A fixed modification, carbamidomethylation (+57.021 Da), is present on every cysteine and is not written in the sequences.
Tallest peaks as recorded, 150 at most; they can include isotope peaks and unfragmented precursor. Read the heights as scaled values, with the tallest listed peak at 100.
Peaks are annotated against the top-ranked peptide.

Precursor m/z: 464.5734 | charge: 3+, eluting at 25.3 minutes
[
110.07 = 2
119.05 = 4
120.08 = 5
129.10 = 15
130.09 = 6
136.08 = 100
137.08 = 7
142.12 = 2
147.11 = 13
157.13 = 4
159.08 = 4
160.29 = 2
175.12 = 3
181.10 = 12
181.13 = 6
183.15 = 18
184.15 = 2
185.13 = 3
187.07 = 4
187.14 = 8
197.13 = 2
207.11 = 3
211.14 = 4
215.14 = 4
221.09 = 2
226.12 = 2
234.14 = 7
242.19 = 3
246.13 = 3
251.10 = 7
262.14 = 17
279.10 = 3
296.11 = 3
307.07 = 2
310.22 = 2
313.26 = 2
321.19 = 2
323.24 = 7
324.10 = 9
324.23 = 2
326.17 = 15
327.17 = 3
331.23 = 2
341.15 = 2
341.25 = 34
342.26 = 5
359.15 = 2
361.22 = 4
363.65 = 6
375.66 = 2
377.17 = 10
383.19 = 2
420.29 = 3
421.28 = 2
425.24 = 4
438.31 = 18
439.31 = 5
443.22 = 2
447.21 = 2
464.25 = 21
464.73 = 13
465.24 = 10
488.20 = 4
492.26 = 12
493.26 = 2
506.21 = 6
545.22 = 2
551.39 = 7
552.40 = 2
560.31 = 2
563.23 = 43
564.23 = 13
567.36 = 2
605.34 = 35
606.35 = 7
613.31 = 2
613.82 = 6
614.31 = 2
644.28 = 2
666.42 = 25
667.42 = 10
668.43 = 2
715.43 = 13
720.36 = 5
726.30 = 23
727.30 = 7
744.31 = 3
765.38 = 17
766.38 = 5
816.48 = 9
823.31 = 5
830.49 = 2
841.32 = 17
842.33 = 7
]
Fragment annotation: 129.10: y1-H2O; 130.09: y1-NH3; 136.08: Imm-Y; 137.08: Imm-Y iso1; 147.11: y1; 159.08: internal-GE-CO; 187.07: internal-GE; 197.13: internal-VP; 211.14: b4-NH3++; 221.09: internal-YG; 242.19: b2; 251.10: internal-DY-CO; 262.14: y2; 279.10: internal-DY; 310.22: internal-LVP; 313.26: a3; 323.24: b3-H2O; 326.17: internal-PLD; 327.17: internal-PLD iso1; 341.25: b3; 342.26: b3 iso1; 359.15: y3-H2O; 363.65: y6++; 377.17: y3; 420.29: b4-H2O; 421.28: b4-NH3; 425.24: internal-VPLD; 438.31: b4; 439.31: b4 iso1; 488.20: y4-H2O; 506.21: y4; 545.22: y5-H2O; 551.39: b5; 552.40: b5 iso1; 563.23: y5; 564.23: y5 iso1; 666.42: b6; 667.42: b6 iso1; 668.43: b6 iso2; 726.30: y6; 727.30: y6 iso1; 823.31: y7-H2O; 841.32: y7
Sequence: KLVPLDYGEDDK
How sure: 0.99
PTMs: none
Elemental formula: C62H98N14O22
Error: +0.3 ppm
Share of listed intensity explained: 61%
Bond coverage: 10 of 11

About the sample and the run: Sample: Homo sapiens. The sample: material: cell lysate affinity pull-down. The digest was prepared with trypsin. Mass spectrometer Q Exactive Plus, fragmentation HCD.